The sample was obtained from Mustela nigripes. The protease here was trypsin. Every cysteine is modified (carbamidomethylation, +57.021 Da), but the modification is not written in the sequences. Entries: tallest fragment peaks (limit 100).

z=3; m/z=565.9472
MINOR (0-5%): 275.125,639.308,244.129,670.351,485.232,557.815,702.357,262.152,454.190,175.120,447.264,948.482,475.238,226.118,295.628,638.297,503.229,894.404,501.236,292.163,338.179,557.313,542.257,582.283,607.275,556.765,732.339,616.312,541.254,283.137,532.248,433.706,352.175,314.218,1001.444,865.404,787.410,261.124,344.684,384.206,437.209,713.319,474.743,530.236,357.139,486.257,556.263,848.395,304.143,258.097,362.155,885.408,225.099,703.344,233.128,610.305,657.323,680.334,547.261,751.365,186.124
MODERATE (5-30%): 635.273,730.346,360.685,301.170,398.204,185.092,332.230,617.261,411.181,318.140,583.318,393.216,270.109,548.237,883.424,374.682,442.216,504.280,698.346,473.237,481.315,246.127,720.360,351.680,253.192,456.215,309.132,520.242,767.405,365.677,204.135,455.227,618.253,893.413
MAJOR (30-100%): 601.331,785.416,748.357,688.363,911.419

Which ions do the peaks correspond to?
y2 +GK = 204.14 | y3 +K = 332.23 | y5 +GD = 504.28 | y6 +P = 601.33 | y6 2+ = 301.17 | y7 +S = 688.36 | y7 2+ = 344.68 | y8 +P = 785.42 | y8 2+ = 393.22 | y9 +Y = 948.48 | y9 2+ = 474.74 | b3 +CLH = 411.18 | b4 +H = 548.24 | b5 +S = 635.27 | b5 2+ = 318.14 | b6 +L = 748.36 | b6 2+ = 374.68 | b7 +Y = 911.42 | b7 2+ = 456.22 | y2-H2O = 186.12 | y3-H2O = 314.22 | y5-NH3 2+ = 244.13 | y6-H2O = 583.32 | y6-H2O 2+ = 292.16 | y7-H2O = 670.35 | y8-H2O = 767.41 | y8-H2O 2+ = 384.21 | y13-NH3 2+ = 703.34 | b5-H2O = 617.26 | b5-H2O 2+ = 309.13 | b6-H2O = 730.35 | b6-H2O 2+ = 365.68 | b7-H2O = 893.41 | a2 = 246.13 | a4 = 520.24 | a5 = 607.28 | a6 = 720.36 | a7 = 883.42 | internal PS = 185.09 | internal HS = 225.10 | internal YP-CO = 233.13 | internal YP = 261.12 | internal PGD = 270.11 | internal HH = 275.13 | internal SPGD = 357.14 | internal HHS = 362.16 | internal PGDK = 398.20 | internal PSPGD = 454.19 | internal PGDKG = 455.23 | internal LHHS = 475.24

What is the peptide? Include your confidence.
CLHHSLYPSPGDKGK
Posterior probability: 99%
Other candidates: -

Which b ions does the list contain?
b3, b4, b5, b6 and b7.

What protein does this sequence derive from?
A-kinase anchor protein 4 (AKAP4, A0A8U0MUB6, Mustela putorius), residues 237 to 251.

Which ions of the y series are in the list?
y2, y3, y5, y6, y7, y8 and y9.